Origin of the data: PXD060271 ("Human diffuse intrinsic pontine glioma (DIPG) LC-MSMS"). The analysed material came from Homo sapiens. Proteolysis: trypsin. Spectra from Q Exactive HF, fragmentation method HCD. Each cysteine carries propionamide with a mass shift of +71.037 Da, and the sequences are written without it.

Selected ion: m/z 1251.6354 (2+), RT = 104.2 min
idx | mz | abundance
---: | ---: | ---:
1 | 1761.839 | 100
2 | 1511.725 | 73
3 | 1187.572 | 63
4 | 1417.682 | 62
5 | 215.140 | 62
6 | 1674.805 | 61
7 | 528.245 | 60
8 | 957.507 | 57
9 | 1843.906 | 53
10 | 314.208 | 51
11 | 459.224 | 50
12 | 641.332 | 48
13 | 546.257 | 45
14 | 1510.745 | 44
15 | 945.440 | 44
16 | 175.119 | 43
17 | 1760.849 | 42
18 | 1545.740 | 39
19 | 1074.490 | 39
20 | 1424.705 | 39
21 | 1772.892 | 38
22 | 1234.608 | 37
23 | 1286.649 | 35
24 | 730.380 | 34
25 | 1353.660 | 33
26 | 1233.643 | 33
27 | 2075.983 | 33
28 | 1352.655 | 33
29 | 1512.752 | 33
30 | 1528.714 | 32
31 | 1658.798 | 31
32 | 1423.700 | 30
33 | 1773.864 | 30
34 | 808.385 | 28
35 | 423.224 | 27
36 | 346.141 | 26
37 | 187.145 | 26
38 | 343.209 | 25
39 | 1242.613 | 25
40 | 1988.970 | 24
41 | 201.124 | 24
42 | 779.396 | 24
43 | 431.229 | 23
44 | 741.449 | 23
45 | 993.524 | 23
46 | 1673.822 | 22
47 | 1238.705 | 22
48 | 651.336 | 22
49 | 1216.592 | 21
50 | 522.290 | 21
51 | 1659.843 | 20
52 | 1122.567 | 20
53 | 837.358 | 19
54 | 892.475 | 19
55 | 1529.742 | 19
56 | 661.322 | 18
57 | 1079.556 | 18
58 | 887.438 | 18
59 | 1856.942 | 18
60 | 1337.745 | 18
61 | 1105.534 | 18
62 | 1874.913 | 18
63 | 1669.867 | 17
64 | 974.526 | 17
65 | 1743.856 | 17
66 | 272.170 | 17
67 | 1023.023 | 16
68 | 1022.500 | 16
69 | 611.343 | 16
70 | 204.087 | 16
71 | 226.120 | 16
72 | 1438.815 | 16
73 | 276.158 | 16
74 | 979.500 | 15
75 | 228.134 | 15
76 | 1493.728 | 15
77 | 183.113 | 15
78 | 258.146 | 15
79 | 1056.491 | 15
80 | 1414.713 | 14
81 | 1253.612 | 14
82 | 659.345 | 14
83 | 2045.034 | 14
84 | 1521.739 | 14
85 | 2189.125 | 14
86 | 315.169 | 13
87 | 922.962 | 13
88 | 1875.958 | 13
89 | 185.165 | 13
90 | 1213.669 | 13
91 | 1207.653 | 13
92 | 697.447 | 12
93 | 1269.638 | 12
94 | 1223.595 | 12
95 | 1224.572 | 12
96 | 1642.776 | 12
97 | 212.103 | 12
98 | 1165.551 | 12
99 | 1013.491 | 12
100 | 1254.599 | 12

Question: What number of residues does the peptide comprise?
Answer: 21 residues long.

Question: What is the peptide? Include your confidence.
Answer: [-17.0265]-QYALSLANLQMVLEHFQQEEK, probability 0.90

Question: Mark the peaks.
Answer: 258.146: y2-H2O; 276.158: y2; 314.208: internal-LSL; 346.141: b3; 431.229: a4; 459.224: b4; 528.245: b5-H2O; 546.257: b5; 641.332: b6-H2O; 659.345: b6; 661.322: y5; 730.380: b7; 808.385: y6; 945.440: y7; 957.507: b9; 1074.490: y8; 1105.534: b19-NH3 2+; 1187.572: y9; 1242.613: parent-H2O 2+; 1286.649: y10; 1417.682: y11; 1528.714: y12-NH3; 1545.740: y12; 1843.906: y15

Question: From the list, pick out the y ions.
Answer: y2, y5, y6, y7, y8, y9, y10, y11, y12 and y15.